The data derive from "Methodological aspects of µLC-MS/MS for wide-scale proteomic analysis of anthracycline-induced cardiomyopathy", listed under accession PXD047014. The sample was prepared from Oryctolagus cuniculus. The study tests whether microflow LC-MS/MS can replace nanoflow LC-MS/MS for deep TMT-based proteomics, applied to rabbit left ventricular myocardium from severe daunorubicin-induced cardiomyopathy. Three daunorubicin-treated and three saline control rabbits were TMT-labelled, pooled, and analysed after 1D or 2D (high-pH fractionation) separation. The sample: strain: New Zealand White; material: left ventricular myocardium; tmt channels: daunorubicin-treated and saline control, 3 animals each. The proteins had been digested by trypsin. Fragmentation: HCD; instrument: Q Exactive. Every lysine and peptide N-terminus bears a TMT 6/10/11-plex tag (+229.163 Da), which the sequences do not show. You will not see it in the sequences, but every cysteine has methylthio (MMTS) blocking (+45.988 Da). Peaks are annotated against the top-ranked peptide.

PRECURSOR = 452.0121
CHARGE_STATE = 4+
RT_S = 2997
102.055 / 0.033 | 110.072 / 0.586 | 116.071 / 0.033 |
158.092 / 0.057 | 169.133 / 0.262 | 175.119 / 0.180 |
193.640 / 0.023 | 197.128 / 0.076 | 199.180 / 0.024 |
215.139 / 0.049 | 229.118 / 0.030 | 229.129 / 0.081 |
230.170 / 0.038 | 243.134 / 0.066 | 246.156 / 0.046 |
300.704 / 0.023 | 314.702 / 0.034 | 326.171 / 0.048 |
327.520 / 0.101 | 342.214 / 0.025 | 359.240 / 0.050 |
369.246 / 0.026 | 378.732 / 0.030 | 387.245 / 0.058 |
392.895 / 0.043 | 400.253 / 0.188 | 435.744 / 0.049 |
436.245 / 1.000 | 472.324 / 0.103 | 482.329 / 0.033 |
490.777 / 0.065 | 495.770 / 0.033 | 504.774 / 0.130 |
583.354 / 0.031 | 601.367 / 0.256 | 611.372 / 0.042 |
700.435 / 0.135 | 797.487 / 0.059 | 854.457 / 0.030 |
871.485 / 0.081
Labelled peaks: y(1) +R 175.119 | y(2) +A 246.156 | y(3) +L 359.240 | y(4) +L 472.324 | y(5) +E 601.367 | y(6) +V 700.435 | y(7) +P 797.487 | b(1)^2 +R 193.640 | b(3)^2 +LE 314.702 | b(5)^2 +AG 378.732 | b(6) +D 871.485 | b(6)^2 436.245 | b(7)^2 +H 504.774 | y(1)-NH3 158.092 | y(2)-NH3 229.129 | y(3)-NH3 342.214 | y(5)-H2O 583.354 | b(2)-NH3 482.329 | b(3)-NH3 611.372 | b(6)-NH3 854.457 | b(7)-H2O^2 495.770 | PV-CO internal 169.133 | PV internal 197.128 | LE-CO internal 215.139 | VE internal 229.118 | LE internal 243.134 | PVE internal 326.171 | immonium E 102.055 | immonium H 110.072 | whole tag 230.170
Proposed sequence: RLEAGDHPVELLAR
Probability correct: 0.99
Mods: only the fixed ones
Formula: C76[13C]4H134N23[15N]O23
Precursor error: +1.9 ppm
Intensity explained: 86%
Protein: SPARC (SPARC, P36233)
Position in protein: 207-220
Protein's organism: Oryctolagus cuniculus
Observed mass: 1804.019 Da
Residues whose order the peaks leave open: L2-E3, A4-G5